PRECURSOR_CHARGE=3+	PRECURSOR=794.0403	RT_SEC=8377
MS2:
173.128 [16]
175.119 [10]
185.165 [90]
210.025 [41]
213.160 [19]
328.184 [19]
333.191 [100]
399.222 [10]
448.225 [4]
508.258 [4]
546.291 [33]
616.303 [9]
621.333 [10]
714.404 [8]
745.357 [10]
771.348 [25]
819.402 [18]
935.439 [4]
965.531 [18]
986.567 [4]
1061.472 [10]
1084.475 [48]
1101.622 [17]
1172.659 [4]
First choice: LVDALQFHEEHGEVC[Carbamidomethyl]PAN[Deamidated]WK
Estimated confidence: 0.90
Intensity explained: 58% | Source protein: Thioredoxin peroxidase (tsaA, Q88NW9) | Protein positions: 157-176 | Species: Pseudomonas putida | Residues whose order the peaks leave open: L1-V2, L5-H11, G12-C15, P16-A17, W19-K20
Peak labels:
mz,ion
333.191,y2
185.165,a2
1084.475,y18^2+
328.184,b3
213.160,b2
399.222,b4
1061.472,y9
616.303,y5
448.225,y3

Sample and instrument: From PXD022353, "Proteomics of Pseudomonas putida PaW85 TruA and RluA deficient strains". Species: Pseudomonas putida KT2440. Sample details: strain: PaW85 (KT2440 isogenic); material: whole cells; genotype: wild type; medium: M9 glucose + casamino acids; time: mid-log phase. For digestion, trypsin was used. Measurements were performed with LTQ Orbitrap XL as the instrument.